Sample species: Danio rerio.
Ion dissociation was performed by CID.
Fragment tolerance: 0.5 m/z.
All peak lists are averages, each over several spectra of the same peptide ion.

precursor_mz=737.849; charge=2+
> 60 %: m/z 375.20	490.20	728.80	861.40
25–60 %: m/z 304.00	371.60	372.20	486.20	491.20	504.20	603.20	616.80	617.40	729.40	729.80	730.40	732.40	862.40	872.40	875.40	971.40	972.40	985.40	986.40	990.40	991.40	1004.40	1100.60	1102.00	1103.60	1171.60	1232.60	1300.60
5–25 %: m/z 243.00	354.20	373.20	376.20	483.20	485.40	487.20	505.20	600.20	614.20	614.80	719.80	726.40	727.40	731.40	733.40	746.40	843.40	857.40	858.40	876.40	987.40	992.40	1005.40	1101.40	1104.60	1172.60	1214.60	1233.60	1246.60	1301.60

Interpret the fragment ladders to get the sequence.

For the precursor at m/z 737.849 in charge state 2+, the neutral mass is 1473.683 Da.

From a start of water plus a proton (19.018), the y ions read from the C-terminal end:
y(n) 375.20: +356.18 = an open gap
y(n) 490.20: +115.00 = D
y(n) 603.20: +113.00 = L/I
y(n) 732.40: +129.20 = E
y(n) 861.40: +129.00 = E
y(n) 990.40: +129.00 = E
y(n) 1103.60: +113.20 = L/I
y(n) 1232.60: +129.00 = E
The whole peptide (MH+) lies 242.09 above the last y ion, matching a gap that may be E + L/I, or K/Q + N (this step gives no order)

b ions: N-terminus first, starting mass one proton (1.007):
b2 243.00: +241.99 = a gap that may be E + L/I, or K/Q + N (this step gives no order)
b3 372.20: +129.20 = E
b4 485.40: +113.20 = L/I
b5 614.20: +128.80 = E
b7 872.40: +258.20 = a gap consistent with E + E
b8 985.40: +113.00 = L/I
b9 1100.60: +115.20 = D
b10 1171.60: +71.00 = A
b11 1300.60: +129.00 = E
Between the last b ion and the whole peptide (MH+ - H2O): 156.08 = R

These steps get as far as <241.99>ELEEELDAER, leaving the gaps open. Any L could be I.

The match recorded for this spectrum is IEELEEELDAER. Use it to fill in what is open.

241.99 Da is IE, whose residues add up to 242.127.
Total: 1473.683 Da calculated, 1473.683 Da from the precursor.

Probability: 0.99
Fragment assignments: 243.00 b2; 354.20 b3-H2O; 372.20 b3; 375.20 y3; 376.20 y3 M+1; 485.40 b4; 490.20 y4; 491.20 y4 M+1; 603.20 y5; 614.20 b5; 616.80 y10^2+; 728.80 prec-H2O^2+; 732.40 y6; 733.40 y6 M+1; 843.40 y7-H2O; 861.40 y7; 862.40 y7 M+1; 872.40 b7; 985.40 b8; 986.40 b8 M+1; 990.40 y8; 991.40 y8 M+1; 1100.60 b9; 1101.40 b9 M+1; 1103.60 y9; 1104.60 y9 M+1; 1171.60 b10; 1214.60 y10-H2O; 1232.60 y10; 1233.60 y10 M+1; 1300.60 b11; 1301.60 b11 M+1